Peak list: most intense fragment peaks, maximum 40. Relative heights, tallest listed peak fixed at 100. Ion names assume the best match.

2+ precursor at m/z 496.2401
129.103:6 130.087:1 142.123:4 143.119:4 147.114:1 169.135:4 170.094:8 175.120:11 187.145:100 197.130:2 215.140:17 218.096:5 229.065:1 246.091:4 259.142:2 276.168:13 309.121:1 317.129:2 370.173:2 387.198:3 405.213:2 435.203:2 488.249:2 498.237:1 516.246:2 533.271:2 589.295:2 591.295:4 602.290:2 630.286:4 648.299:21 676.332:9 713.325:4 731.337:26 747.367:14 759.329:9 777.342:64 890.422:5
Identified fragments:
ion	m/z
y1	175.12
a2	187.15
b2-18	197.13
b2	215.14
y2-17	259.14
y2	276.17
y3-18	387.20
y3	405.21
y4-17	516.25
y4	533.27
y5-18	630.29
y5	648.30
y6-18	759.33
y6	777.34
y7	890.42
Top hit: TLES[+27.9949]QETR
Probability: 0.90
Mods: formylation on S4 | Elemental formula: C39H66N12O18 | Mass error: +3.9 ppm | Share of listed intensity explained: 70% | Backbone bonds with an ion: 7 of 7 | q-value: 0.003 | Measured neutral mass: 990.466 Da

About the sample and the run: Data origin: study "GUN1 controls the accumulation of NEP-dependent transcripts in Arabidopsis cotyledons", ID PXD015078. Taxonomy: Arabidopsis thaliana. Soluble protein extracts from 6-day-old seedlings grown on plates with or without the plastid translation inhibitor lincomycin were analysed by DDA proteomics to find chloroplast transit peptide fragments. Wild type and gun1 mutants were compared; the runs here are wild type (Col-0) only. Experimental condition: strain: Col-0; genotype: wild type; material: seedlings (cotyledons); treatment: lincomycin; time: 6 days after sowing; extract: soluble protein fraction. Protease: trypsin. Tandem mass spectra were obtained on Q Exactive.